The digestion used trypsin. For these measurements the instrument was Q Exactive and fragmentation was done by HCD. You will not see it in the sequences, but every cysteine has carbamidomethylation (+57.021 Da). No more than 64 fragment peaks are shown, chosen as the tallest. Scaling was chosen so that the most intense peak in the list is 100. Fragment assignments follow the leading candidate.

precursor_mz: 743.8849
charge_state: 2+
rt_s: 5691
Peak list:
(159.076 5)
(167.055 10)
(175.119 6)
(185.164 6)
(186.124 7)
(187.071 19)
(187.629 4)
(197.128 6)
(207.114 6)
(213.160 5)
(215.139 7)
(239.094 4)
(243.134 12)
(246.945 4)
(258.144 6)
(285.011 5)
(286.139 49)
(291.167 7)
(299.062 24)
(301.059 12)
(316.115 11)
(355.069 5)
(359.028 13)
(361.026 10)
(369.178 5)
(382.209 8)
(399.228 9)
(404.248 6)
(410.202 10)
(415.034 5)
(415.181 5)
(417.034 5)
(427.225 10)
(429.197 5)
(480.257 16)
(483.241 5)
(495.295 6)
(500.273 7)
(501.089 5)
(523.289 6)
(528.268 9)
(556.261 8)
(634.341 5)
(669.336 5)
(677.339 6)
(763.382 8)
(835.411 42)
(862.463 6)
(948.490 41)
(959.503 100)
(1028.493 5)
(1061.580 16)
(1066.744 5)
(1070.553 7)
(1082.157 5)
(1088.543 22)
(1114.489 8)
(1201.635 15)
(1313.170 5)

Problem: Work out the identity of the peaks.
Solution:
a2	159.08
int(VL-CO)	185.16
y2-H2O	186.12
b2	187.07
int(PV)	197.13
int(VL)	213.16
int(LE-CO)	215.14
int(LE)	243.13
a3	258.14
b3	286.14
y3	291.17
b4	399.23
y4	404.25
y9++	480.26
a5	500.27
b5	528.27
int(PVETE)	556.26
y6	634.34
y7	763.38
b8-H2O	835.41
y8	862.46
y9	959.50
y10-H2O	1070.55
y10	1088.54
y11	1201.64

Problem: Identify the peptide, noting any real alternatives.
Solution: GEVLEPVETEISGK
Reliability: confident, 99%

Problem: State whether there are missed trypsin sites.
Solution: None.

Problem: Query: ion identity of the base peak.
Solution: The ion y9 accounts for m/z 959.503: the last 9 residues (PVETEISGK), charge 1+.